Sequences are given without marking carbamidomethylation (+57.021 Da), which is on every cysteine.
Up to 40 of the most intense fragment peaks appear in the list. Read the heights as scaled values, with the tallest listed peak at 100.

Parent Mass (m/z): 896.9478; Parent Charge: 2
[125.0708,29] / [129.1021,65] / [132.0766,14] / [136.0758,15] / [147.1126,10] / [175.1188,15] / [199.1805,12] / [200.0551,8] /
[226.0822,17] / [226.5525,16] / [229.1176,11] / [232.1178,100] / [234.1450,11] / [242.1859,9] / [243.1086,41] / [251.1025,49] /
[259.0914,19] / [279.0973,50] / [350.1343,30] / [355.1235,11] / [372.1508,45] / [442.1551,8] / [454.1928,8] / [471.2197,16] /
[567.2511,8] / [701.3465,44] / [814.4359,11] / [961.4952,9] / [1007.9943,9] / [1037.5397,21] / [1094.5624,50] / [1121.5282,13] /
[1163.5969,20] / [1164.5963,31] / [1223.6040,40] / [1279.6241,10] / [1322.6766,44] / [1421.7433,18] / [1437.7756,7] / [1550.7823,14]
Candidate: NQEVVEGPFLLNYDR
Confidence: 0.99
Molecular formula: C80H121N21O26
Monoisotopic mass: 1791.8792 Da
Precursor mass error: +1.1 ppm
Share of listed intensity explained: 38%
Bonds covered: 8 of 14
From protein: Fibronectin type-III domain-containing protein (Ferpe_1845, H9UEF3)
Species: Fervidobacterium pennivorans
Observed mass: 1791.881 Da
Specificity: one end was not made by the enzyme
Stretches of unproven order: N1-Q2, P8-L11, N12-D14
Assignments:
- immonium Y, 136.0758
- y(1), 175.1188
- b(2)-NH3, 226.0822
- b(2), 243.1086
- b(3)-NH3, 355.1235
- b(3), 372.1508
- b(4)-NH3, 454.1928
- b(4), 471.2197
- y(4), 567.2511
- y(8), 1037.5397
- y(9), 1094.5624
- y(10), 1223.6040
- y(11), 1322.6766
- y(12), 1421.7433
- y(13), 1550.7823

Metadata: The origin of the sample is Fervidobacterium pennivorans DSM 9078. Sample conditions: strain: DSM 9078; genome: CP003260. Digested with trypsin. For these measurements the instrument was Orbitrap Exploris 480.